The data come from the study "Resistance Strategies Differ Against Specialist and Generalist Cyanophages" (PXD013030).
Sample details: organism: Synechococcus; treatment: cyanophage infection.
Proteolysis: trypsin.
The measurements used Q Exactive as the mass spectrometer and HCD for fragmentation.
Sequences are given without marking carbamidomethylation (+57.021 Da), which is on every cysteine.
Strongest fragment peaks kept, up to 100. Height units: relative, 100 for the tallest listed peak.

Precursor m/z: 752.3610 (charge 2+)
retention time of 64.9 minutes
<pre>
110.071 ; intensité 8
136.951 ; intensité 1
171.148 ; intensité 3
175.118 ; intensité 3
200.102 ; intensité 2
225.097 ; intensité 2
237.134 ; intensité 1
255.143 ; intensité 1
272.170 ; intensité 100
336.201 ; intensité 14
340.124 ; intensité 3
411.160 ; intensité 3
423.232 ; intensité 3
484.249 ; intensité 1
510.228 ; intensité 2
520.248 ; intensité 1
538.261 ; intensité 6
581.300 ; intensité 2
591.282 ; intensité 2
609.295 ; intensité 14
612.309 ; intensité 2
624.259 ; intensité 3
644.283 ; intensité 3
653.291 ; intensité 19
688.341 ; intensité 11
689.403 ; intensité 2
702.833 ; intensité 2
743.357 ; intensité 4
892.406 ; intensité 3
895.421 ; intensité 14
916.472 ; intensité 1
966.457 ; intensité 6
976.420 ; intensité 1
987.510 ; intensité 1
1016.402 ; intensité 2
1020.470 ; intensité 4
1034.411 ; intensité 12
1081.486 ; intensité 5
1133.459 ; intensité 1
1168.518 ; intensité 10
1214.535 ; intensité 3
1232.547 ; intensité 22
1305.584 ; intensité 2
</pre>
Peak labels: 175.118 y1, 272.170 y2, 484.249 y4, 612.309 y6, 895.421 y9, 966.457 y10, 1081.486 y11, 1168.518 y12, 1305.584 y13, 653.291 y13(2+), 336.201 b3, 423.232 b4, 538.261 b5, 609.295 b6, 892.406 b9, 1020.470 b11, 1232.547 b13, 255.143 y2-NH3, 644.283 y13-H2O(2+), 520.248 b5-H2O, 591.282 b6-H2O, 688.341 b7-H2O, 1214.535 b13-H2O, 171.148 a2, 581.300 a6, 743.357 prec-H2O(2+), 225.097 internal-HS, 237.134 internal-VH, 340.124 internal-HSD, 411.160 internal-HSDA, 110.071 imm. H
ID: VVHSDAPGEGAPDPR
ID confidence: 99%
Modifications: none | Theoretical neutral mass: 1502.7114 Da | Precursor error: -2.6 ppm | Matched intensity: 90% | Bond coverage: 9 of 14